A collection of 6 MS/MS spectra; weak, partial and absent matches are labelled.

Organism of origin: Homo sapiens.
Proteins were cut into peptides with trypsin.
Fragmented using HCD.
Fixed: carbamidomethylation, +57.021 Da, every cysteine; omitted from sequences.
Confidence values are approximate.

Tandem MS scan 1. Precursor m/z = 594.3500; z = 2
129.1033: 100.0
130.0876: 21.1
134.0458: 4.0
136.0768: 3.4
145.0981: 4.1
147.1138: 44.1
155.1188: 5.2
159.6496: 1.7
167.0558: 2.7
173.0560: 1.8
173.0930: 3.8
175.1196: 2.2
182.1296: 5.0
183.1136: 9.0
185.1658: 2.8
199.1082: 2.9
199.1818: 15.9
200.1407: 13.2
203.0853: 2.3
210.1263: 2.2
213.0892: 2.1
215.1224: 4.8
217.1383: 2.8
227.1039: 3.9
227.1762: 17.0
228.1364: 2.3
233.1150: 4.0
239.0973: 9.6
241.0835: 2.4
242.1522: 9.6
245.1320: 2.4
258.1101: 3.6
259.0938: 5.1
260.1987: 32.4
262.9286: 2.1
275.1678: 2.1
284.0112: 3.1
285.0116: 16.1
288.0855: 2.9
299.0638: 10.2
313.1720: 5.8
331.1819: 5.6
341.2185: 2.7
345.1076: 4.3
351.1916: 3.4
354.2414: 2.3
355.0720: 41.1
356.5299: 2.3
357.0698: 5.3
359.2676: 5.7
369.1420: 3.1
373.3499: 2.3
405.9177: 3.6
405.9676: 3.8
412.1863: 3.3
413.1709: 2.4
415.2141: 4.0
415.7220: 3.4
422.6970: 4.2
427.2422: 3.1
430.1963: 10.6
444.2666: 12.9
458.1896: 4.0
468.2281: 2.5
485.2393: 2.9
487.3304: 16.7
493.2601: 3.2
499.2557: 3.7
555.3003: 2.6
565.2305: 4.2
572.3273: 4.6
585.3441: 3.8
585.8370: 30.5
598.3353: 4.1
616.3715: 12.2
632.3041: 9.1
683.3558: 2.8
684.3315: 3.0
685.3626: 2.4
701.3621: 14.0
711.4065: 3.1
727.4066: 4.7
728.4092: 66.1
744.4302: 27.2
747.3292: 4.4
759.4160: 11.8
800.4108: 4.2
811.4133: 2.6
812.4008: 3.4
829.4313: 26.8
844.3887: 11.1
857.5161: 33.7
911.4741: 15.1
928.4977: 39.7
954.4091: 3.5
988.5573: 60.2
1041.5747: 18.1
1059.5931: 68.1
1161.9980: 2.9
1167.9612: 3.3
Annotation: 147.11 -> y1 +K, 260.20 -> y2 +L, 359.27 -> y3 +V, 487.33 -> y4 +Q, 616.37 -> y5 +E, 744.43 -> y6 +Q, 857.52 -> y7 +L, 988.56 -> y8 +M, 1059.59 -> y9 +A, 200.14 -> b2 +KA, 331.18 -> b3 +M, 444.27 -> b4 +L, 572.33 -> b5 +Q, 351.19 -> b6^2+ +E, 829.43 -> b7 +Q, 415.21 -> b7^2+, 928.50 -> b8 +V, 1041.57 -> b9 +L, 129.10 -> y1-H2O, 130.09 -> y1-NH3, 727.41 -> y6-NH3, 182.13 -> b2-H2O, 183.11 -> b2-NH3, 313.17 -> b3-H2O, 427.24 -> b4-NH3, 555.30 -> b5-NH3, 683.36 -> b6-H2O, 811.41 -> b7-H2O, 812.40 -> b7-NH3, 911.47 -> b8-NH3, 585.34 -> prec-H2O^2+, 585.84 -> prec-NH3^2+, 203.09 -> int. AM, 217.14 -> int. ML-CO, 228.14 -> int. QV, 242.15 -> int. LQ, 245.13 -> int. ML, 258.11 -> int. QE, 341.22 -> int. QVL, 485.24 -> int. QEQV, 499.26 -> int. LQEQ
Proposed peptide: KAMLQEQVLK
Confidence: confident, 99%
Bonds covered: 9 of 9

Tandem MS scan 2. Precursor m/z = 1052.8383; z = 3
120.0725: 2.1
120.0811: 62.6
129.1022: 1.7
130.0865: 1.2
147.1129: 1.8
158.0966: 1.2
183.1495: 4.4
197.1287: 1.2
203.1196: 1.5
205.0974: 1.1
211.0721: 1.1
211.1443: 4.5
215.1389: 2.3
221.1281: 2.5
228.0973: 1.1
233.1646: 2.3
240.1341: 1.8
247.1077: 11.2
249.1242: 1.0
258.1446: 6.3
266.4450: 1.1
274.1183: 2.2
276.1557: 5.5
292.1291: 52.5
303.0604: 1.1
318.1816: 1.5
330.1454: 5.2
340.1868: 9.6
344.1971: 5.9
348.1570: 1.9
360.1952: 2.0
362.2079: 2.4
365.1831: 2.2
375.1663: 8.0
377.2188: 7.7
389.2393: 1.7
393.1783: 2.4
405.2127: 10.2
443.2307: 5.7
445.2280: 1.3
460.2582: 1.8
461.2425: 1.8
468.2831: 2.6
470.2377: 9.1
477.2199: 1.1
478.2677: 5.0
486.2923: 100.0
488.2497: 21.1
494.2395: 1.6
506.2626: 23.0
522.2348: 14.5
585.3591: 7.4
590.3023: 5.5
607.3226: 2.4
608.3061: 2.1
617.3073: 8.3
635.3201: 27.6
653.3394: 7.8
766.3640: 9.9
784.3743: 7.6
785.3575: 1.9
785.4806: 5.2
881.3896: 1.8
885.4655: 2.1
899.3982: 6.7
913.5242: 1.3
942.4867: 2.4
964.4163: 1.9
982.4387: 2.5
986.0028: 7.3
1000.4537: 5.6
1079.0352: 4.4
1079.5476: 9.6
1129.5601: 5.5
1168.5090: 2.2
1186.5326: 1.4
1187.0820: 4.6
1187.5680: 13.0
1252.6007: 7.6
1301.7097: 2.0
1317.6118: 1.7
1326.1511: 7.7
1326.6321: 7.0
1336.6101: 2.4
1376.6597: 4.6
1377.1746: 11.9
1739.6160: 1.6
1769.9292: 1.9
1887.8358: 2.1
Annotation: 147.11 -> y1 +K, 276.16 -> y2 +E, 389.24 -> y3 +L, 486.29 -> y4 +P, 585.36 -> y5 +V, 785.48 -> y7 +SL, 913.52 -> y8 +Q, 1301.71 -> y11 +HNH, 1769.93 -> y15, 885.47 -> y15^2+, 942.49 -> y16^2+ +N, 986.00 -> y17^2+ +S, 1079.04 -> y18^2+ +W, 1129.56 -> y19^2+ +T, 1187.08 -> y20^2+ +D, 1252.60 -> y21^2+ +M, 1326.15 -> y22^2+ +F, 1376.66 -> y23^2+ +T, 292.13 -> b3 +SGF, 405.21 -> b4 +L, 506.26 -> b5 +T, 653.34 -> b6 +F, 784.37 -> b7 +M, 899.40 -> b8 +D, 1000.45 -> b9 +T, 1186.53 -> b10 +W, 129.10 -> y1-H2O, 130.09 -> y1-NH3, 258.14 -> y2-H2O, 468.28 -> y4-H2O, 1317.61 -> y22-NH3^2+, 274.12 -> b3-H2O, 488.25 -> b5-H2O, 635.32 -> b6-H2O, 766.36 -> b7-H2O, 881.39 -> b8-H2O, 982.44 -> b9-H2O, 1168.51 -> b10-H2O, 377.22 -> a4, 478.27 -> a5, 183.15 -> int. PL-CO, 197.13 -> int. VP, 205.10 -> int. GF, 211.14 -> int. PL, 215.14 -> int. LT, 221.13 -> int. TF-CO, 249.12 -> int. TF, 318.18 -> int. GFL, 340.19 -> int. PLE, 344.20 -> int. FLT-H2O, 362.21 -> int. FLT, 375.17 -> int. TWS, 120.08 -> imm(F)
Proposed peptide: SGFLTFMDTWSNPLEEHNHQSLVPLEK
Confidence: confident, 99%
Bonds covered: 18 of 26

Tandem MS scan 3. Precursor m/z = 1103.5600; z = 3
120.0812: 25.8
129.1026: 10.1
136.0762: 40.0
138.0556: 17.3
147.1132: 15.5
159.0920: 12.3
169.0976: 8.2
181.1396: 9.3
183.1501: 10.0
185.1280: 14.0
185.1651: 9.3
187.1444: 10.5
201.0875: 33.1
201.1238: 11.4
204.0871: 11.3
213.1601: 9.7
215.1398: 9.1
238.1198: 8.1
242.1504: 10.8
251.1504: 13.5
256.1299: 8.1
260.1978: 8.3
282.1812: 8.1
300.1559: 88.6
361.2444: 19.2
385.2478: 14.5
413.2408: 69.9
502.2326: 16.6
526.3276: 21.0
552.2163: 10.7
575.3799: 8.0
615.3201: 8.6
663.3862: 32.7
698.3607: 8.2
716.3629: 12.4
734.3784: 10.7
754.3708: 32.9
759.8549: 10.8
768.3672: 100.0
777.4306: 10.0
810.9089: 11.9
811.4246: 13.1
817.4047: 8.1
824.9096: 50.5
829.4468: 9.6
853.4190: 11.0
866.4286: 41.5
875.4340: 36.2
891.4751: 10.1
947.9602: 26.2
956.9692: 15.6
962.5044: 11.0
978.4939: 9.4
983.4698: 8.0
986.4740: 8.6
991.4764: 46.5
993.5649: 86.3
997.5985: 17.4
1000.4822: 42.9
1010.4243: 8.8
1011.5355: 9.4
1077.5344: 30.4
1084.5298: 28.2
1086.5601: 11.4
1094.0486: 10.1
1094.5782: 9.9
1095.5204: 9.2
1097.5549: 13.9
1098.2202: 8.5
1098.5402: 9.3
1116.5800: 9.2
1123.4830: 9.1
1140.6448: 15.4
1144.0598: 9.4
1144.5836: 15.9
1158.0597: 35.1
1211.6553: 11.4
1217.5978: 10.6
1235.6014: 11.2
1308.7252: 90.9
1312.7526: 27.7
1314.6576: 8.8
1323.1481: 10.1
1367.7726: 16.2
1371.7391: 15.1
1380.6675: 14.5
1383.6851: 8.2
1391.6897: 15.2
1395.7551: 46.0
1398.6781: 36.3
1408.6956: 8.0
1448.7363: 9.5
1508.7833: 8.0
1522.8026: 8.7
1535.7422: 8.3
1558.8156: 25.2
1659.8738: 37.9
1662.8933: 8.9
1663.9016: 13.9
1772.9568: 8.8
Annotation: 147.11 -> y1 +K, 260.20 -> y2 +I, 361.24 -> y3 +T, 575.38 -> y5 +TI, 993.56 -> y9, 1140.64 -> y10 +F, 1211.66 -> y11 +A, 1308.73 -> y12 +P, 1395.76 -> y13 +S, 1558.82 -> y14 +Y, 1659.87 -> y15 +T, 1772.96 -> y16 +I, 1323.15 -> y24^2+, 1391.69 -> y25^2+ +H, 201.09 -> b2 +AE, 300.16 -> b3 +V, 413.24 -> b4 +L, 526.33 -> b5 +I, 663.39 -> b6 +H, 777.43 -> b7 +N, 891.48 -> b8 +N, 962.50 -> b9 +A, 1077.53 -> b10 +D, 1235.60 -> b12 +GT, 1398.68 -> b13 +Y, 1535.74 -> b14 +H, 768.37 -> b14^2+, 824.91 -> b15^2+ +I, 875.43 -> b16^2+ +T, 956.97 -> b17^2+ +Y, 1000.48 -> b18^2+ +S, 1084.53 -> b20^2+ +PA, 1158.06 -> b21^2+ +F, 129.10 -> y1-H2O, 1314.66 -> y24-NH3^2+, 1217.60 -> b12-H2O, 1380.67 -> b13-H2O, 759.85 -> b14-NH3^2+, 866.43 -> b16-H2O^2+, 947.96 -> b17-H2O^2+, 991.48 -> b18-H2O^2+, 1408.70 -> b26-H2O^2+, 385.25 -> a4, 1097.55 -> prec-NH3^3+, 169.10 -> int. PA, 185.17 -> int. VL-CO, 187.14 -> int. IT-CO, 213.16 -> int. VL, 215.14 -> int. IT, 238.12 -> int. SPA-H2O, 251.15 -> int. IH, 256.13 -> int. SPA, 120.08 -> imm(F), 136.08 -> imm(Y)
Proposed peptide: AEVLIHNNADGTYHITYSPAFPGTYTITIK with an M+1 precursor
Confidence: fairly confident, 90%
Bonds covered: 23 of 29

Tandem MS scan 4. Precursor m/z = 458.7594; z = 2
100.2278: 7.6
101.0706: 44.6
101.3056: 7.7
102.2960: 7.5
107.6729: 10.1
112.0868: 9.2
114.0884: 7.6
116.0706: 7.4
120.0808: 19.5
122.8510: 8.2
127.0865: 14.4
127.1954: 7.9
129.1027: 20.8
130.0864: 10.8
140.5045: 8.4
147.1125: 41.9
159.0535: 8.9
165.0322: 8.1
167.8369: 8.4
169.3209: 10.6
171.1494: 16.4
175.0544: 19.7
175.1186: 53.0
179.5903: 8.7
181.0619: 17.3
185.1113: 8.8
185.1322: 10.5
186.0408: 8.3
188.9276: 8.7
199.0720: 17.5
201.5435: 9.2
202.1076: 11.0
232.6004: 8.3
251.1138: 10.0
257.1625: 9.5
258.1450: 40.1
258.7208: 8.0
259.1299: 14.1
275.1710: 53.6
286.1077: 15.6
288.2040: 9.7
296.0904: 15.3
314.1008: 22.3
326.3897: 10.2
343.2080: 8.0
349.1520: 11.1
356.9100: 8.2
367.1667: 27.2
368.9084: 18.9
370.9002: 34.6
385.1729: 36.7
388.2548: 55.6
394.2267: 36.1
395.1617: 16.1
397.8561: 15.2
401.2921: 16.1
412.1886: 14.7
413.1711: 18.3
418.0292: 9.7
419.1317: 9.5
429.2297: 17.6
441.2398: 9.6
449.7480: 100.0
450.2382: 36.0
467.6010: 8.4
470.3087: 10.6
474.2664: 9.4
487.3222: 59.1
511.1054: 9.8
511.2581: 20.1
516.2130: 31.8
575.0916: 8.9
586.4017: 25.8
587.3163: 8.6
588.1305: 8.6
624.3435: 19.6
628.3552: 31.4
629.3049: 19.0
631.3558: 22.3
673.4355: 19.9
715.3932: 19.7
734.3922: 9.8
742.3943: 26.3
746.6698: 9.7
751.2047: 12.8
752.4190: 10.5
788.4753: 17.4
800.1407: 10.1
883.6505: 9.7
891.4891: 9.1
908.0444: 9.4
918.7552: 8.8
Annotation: 147.11 -> y1 +K, 275.17 -> y2 +Q, 388.25 -> y3 +L, 487.32 -> y4 +V, 129.10 -> y1-H2O, 130.09 -> y1-NH3, 257.16 -> y2-H2O, 258.15 -> y2-NH3, 314.10 -> b3-NH3, 101.07 -> a1, 449.75 -> prec-H2O^2+
Proposed peptide: QN[Deamidated]SVVLQK
Confidence: leaning, 75%
Runners-up: Q[Deamidated]NSVVLQK (doubtful, 25%)
The site of the modification is ambiguous.

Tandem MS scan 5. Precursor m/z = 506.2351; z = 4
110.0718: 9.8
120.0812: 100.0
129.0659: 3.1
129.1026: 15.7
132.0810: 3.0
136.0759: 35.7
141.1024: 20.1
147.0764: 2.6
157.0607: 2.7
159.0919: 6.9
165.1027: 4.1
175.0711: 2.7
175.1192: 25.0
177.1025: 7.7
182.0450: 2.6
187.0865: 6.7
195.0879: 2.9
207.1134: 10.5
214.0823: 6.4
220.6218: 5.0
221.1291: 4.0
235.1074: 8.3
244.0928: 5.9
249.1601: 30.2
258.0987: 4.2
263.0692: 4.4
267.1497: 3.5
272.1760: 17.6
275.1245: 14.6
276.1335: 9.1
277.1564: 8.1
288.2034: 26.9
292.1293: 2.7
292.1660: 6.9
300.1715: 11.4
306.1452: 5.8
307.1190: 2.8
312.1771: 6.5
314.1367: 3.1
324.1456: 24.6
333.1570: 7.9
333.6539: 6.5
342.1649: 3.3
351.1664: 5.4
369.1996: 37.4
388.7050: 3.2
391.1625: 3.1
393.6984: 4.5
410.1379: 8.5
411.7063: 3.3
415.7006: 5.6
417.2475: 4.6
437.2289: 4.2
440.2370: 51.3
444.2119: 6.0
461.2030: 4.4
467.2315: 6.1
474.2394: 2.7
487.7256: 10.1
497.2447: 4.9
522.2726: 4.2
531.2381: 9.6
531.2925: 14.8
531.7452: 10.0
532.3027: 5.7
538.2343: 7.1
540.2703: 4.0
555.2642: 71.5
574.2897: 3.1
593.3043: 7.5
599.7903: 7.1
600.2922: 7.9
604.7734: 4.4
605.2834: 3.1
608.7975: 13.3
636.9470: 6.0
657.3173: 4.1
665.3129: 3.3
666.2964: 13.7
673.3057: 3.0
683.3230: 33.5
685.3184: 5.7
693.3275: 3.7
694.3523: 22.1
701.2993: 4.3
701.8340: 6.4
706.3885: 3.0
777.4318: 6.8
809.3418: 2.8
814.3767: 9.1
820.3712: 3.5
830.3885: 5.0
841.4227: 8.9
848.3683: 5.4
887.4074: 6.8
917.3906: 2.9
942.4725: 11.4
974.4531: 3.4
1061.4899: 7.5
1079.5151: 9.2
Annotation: 175.12 -> y1 +R, 312.18 -> y2 +H, 369.20 -> y3 +G, 440.24 -> y4 +A, 220.62 -> y4^2+, 555.26 -> y5 +D, 683.32 -> y6 +Q, 342.16 -> y6^2+, 830.39 -> y7 +F, 415.70 -> y7^2+, 887.41 -> y8 +G, 444.21 -> y8^2+, 974.45 -> y9 +S, 487.73 -> y9^2+, 1061.49 -> y10 +S, 531.24 -> y10^2+, 604.77 -> y11^2+ +F, 809.34 -> y14^2+ +DM[Oxidation]F, 636.95 -> y16^3+ +YK, 277.16 -> b2 +IY, 814.38 -> b6, 538.23 -> y5-NH3, 665.31 -> y6-H2O, 666.30 -> y6-NH3, 333.16 -> y6-H2O^2+, 333.65 -> y6-NH3^2+, 249.16 -> a2, 129.07 -> int. AG, 147.08 -> int. SS-CO, 157.06 -> int. SS-H2O, 175.07 -> int. SS, 195.09 -> int. GH, 207.11 -> int. FS-CO, 235.11 -> int. FS, 244.09 -> int. QD, 263.07 -> int. DM[Oxidation], 276.13 -> int. FQ, 292.13 -> int. SGF, 292.17 -> int. YK, 391.16 -> int. KDM[Oxidation], 410.14 -> int. DM[Oxidation]F, 110.07 -> imm(H), 120.08 -> imm(F), 136.08 -> imm(Y)
Proposed peptide: IYKDM[Oxidation]FFSSGFQDAGHR
Confidence: confident, 99%
Bonds covered: 14 of 16

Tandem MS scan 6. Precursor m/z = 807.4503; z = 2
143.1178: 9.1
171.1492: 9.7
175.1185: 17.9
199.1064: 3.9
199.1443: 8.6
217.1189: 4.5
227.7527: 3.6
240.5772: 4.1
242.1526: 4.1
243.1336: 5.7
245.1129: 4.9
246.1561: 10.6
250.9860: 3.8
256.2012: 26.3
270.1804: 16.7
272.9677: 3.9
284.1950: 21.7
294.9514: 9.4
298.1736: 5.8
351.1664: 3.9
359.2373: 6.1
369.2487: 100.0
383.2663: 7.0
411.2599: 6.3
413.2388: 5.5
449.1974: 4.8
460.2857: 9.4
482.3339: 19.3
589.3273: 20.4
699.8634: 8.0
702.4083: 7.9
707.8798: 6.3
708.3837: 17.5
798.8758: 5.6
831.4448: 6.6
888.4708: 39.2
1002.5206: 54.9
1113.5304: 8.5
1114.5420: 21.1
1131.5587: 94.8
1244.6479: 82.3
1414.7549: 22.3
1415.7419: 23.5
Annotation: 175.12 -> y1 +R, 246.16 -> y2 +A, 359.24 -> y3 +I, 460.29 -> y4 +T, 589.33 -> y5 +E, 702.41 -> y6 +I, 831.44 -> y7 +E, 888.47 -> y8 +G, 1002.52 -> y9 +N, 1131.56 -> y10 +E, 1244.65 -> y11 +L, 1415.74 -> y12 +K[Carbamyl], 708.38 -> y12^2+, 199.14 -> b2 +VV, 1114.54 -> y10-NH3, 699.86 -> y12-NH3^2+, 171.15 -> a2, 243.13 -> int. LE
Proposed peptide: VVK[Carbamyl]LENGEIETIAR
Confidence: tentative, 55%
Runners-up: [Carbamyl]-VVKLENGEIETIAR (tentative, 45%)
The site of the modification is ambiguous.